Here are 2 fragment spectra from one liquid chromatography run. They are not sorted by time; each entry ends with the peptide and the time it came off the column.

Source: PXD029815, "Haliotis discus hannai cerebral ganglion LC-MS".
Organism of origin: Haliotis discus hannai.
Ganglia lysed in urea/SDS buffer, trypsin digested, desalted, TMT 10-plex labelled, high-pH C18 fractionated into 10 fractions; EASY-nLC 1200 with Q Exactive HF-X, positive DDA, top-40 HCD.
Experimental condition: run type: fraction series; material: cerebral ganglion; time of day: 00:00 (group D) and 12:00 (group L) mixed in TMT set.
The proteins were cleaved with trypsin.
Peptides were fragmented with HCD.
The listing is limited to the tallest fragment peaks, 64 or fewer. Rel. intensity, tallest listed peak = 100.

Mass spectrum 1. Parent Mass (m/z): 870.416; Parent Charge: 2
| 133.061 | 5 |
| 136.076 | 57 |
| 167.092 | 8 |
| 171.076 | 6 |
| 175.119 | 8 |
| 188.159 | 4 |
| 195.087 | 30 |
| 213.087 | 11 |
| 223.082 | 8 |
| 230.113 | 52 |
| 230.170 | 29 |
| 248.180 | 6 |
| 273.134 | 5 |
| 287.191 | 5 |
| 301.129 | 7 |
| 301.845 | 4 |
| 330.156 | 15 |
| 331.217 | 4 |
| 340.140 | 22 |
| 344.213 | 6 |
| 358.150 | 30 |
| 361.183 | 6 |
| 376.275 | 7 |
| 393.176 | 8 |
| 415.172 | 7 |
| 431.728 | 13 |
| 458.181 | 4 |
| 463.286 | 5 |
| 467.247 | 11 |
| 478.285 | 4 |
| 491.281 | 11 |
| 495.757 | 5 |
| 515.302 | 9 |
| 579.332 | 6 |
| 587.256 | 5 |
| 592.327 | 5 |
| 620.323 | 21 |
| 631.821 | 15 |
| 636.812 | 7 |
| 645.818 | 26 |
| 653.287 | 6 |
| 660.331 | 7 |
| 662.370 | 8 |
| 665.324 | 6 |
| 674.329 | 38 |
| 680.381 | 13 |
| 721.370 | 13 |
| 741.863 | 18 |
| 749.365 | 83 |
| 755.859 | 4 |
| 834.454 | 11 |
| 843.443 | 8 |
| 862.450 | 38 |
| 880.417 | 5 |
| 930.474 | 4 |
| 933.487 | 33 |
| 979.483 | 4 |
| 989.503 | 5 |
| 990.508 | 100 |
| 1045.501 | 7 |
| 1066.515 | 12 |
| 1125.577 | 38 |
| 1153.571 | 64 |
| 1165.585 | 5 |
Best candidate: (tmt)-GGFEEIAGYHGYPN
How sure: high, 99%
Close rivals: none
Identified fragments: 133.06: y1, 136.08: immonium Y, 167.09: internal-HG-CO, 195.09: internal-HG, 213.09: y2-NH3, 230.11: y2, 230.17: tag ion, 273.13: internal-YH-CO, 287.19: b1, 301.13: internal-YH, 344.21: b2, 358.15: internal-GYH, 393.18: y3, 415.17: internal-GYHG, 463.29: a3, 491.28: b3, 587.26: y5, 592.33: a4, 620.32: b4, 636.81: b10-H2O^2, 645.82: b10^2, 665.32: b11-H2O^2, 674.33: b11^2, 721.37: a5, 749.37: b5, 755.86: b12^2, 834.45: a6, 862.45: b6, 933.49: b7, 990.51: b8, 1125.58: a9, 1153.57: b9
Elution time: 53.8 minutes

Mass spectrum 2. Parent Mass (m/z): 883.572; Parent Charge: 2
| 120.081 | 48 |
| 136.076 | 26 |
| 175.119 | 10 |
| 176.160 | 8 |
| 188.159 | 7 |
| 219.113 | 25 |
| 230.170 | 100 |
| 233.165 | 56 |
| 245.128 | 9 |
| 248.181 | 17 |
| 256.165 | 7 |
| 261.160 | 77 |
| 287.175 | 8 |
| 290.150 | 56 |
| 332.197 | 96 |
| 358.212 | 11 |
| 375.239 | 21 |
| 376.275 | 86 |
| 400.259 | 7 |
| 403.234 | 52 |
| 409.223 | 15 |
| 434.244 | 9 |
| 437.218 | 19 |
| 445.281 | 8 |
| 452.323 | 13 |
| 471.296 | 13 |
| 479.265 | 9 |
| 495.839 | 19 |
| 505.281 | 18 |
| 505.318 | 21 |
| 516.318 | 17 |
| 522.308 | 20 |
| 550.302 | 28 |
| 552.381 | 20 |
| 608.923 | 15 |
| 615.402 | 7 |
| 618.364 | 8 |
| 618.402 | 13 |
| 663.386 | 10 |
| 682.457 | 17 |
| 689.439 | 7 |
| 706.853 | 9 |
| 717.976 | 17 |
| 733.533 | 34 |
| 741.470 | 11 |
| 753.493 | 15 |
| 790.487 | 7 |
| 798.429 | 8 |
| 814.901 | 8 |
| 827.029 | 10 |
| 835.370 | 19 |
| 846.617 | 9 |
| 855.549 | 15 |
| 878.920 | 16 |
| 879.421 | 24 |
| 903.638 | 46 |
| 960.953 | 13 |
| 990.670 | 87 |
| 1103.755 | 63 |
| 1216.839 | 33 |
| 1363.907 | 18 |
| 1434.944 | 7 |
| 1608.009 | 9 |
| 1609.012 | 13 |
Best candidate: IFAAFLLSGIK(tmt)K(tmt)
How sure: high, 99%
Close rivals: none
Identified fragments: 120.08: immonium F, 219.11: internal-FA, 230.17: tag ion, 233.17: a2, 261.16: b2, 290.15: internal-FAA, 332.20: b3, 375.24: a4, 376.28: y1, 403.23: b4, 437.22: internal-FAAF, 445.28: internal-AFLL, 522.31: a5, 550.30: b5, 552.38: y6^2, 608.92: y7^2, 615.40: internal-SGIK(tmt), 663.39: b6, 682.46: y8^2, 717.98: y9^2, 733.53: y2, 753.49: y10^2, 827.03: y11^2, 846.62: y3, 903.64: y4, 990.67: y5, 1103.76: y6, 1216.84: y7, 1363.91: y8, 1434.94: y9
Elution time: 87.9 minutes